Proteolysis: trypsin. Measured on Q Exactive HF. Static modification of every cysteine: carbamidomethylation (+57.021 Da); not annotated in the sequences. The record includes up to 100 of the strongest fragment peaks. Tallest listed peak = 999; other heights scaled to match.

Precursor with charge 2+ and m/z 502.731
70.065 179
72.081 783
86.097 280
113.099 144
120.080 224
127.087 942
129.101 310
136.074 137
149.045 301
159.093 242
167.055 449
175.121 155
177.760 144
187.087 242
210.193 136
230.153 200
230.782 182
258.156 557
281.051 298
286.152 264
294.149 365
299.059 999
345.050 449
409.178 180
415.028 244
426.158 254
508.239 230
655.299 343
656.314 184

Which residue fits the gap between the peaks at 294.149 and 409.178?
A residue mass of 115.027, that of aspartate (D), matches the observed gap of 115.029.

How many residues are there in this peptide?
Length: 7 residues.

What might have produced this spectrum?
VWFYDM(ox)K
Match confidence: fairly high, 90%

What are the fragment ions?
294.149: y2
409.178: y3
286.152: b2
129.101: y1-18
508.239: y4-64
258.156: a2
72.081: imm. V
120.080: imm. F
136.074: imm. Y
159.093: imm. W